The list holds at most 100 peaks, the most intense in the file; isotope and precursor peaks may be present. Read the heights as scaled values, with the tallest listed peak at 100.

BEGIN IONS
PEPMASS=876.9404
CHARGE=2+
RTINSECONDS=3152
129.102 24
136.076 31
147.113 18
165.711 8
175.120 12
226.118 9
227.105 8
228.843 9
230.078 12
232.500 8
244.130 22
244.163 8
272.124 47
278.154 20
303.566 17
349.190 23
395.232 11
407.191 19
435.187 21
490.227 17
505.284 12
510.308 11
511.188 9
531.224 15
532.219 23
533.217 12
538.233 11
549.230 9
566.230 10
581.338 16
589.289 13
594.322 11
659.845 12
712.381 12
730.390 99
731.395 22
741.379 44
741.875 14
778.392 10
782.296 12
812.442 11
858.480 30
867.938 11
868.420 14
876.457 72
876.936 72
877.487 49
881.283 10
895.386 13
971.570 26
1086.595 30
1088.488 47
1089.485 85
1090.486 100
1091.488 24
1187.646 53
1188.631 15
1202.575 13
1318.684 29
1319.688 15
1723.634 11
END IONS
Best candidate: N[Deamidated]GVYMTDIKPQGVAMK, 98%
Chemical formula: C76H125N19O24S2
Calculated mass: 1751.8586 Da
Precursor error: +4.3 ppm
Cleavages seen: 11 of 15
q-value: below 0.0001
Protein's organism: Bos taurus
Measured neutral mass: 1751.866 Da
Order not fixed by the main ion series: N1-V3, P10-Q11, G12-V13
Fragment annotation: 147.11 [y1 +K], 278.15 [y2 +M], 349.19 [y3 +A], 505.28 [y5 +GV], 730.39 [y7 +PQ], 858.48 [y8 +K], 971.57 [y9 +I], 1086.60 [y10 +D], 1187.65 [y11 +T], 594.32 [y11++], 1318.68 [y12 +M], 659.85 [y12++], 741.38 [y13++ +Y], 272.12 [b3 +N[Deamidated]GV], 435.19 [b4 +Y], 566.23 [b5 +M], 782.30 [b7 +TD], 895.39 [b8 +I], 129.10 [y1-H2O], 244.13 [a3], 407.19 [a4], 538.23 [a5], 867.94 [prec-H2O++], 868.42 [prec-NH3++], 876.94 [prec++], 226.12 [internal PQ], 511.19 [internal YMTD], 136.08 [imm(Y)], 731.40 [y7 isotope], 741.88 [y13++ isotope], 1319.69 [y12 isotope]

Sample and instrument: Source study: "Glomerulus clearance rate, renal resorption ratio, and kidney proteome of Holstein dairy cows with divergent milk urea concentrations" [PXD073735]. The sample originates from Bos taurus. The sample: strain: German Holstein; material: kidney cortex and medulla; medium: total mixed ration, 15% crude protein. The sample was digested using trypsin. Measurements were performed with Q Exactive HF as the instrument.